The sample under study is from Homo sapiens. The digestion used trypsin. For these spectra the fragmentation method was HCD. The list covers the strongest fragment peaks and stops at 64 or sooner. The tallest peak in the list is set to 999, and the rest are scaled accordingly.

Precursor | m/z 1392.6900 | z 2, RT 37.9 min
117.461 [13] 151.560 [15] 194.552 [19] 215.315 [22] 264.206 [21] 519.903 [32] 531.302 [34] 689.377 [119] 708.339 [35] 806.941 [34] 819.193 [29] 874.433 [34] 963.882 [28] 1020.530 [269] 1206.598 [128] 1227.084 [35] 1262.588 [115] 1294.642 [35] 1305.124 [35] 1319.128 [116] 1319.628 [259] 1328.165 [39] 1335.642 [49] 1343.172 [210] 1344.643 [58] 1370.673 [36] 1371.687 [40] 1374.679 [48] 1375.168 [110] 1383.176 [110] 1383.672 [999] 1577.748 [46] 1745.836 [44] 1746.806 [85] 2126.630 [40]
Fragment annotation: {"y5": 531.302, "y7 +GT": 689.377, "y10 +PYA": 1020.530, "y11 +W": 1206.598, "y25 2+": 1343.172, "b25 2+": 1319.628, "y13-NH3": 1374.679, "b16-H2O": 1746.806, "precursor-H2O 2+": 1383.672}
Peptide matches:
* [Acetyl]-GVEVTVGHEQEEGGKWPYAGTAEAIK (prob. 0.60)
Neutral mass: 2783.365 Da